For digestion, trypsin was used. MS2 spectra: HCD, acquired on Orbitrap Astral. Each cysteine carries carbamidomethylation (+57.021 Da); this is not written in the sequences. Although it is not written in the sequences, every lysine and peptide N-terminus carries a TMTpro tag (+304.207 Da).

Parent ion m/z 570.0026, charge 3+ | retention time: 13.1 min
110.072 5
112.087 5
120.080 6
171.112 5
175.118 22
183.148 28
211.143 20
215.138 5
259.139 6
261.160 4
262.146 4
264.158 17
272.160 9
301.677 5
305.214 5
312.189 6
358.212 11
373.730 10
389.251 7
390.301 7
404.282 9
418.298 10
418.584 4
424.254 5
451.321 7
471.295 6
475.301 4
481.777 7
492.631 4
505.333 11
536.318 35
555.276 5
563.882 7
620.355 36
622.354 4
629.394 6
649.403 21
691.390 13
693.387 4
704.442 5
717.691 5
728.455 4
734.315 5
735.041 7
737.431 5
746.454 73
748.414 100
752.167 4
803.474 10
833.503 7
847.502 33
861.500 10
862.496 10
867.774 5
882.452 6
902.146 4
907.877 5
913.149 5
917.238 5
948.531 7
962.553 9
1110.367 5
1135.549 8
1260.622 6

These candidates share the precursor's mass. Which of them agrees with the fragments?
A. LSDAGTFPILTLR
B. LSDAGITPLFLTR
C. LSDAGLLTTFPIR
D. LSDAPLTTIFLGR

LSDAGITPLFLTR, labeled B. A count of matched b and y ions gives 7 for A, 15 for B, 9 for C and 5 for D.

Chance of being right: 0.99
Marked peaks: 112.09 Imm-R-NH3 | 120.08 Imm-F | 171.11 int. GI | 175.12 y1 | 183.15 int. PL-CO | 211.14 int. PL | 215.14 int. IT | 259.14 y2-NH3 | 261.16 int. LF | 272.16 int. GIT | 305.21 tag ion | 312.19 int. ITP | 358.21 int. PLF | 373.73 y6++ | 389.25 y3 | 390.30 a1 | 418.30 b1 | 424.25 y7++ | 471.30 int. PLFL | 505.33 b2 | 536.32 y4 | 620.36 b3 | 649.40 y5 | 691.39 b4 | 746.45 y6 | 748.41 b5 | 833.50 a6 | 847.50 y7 | 861.50 b6 | 862.50 b6 iso1 | 962.55 b7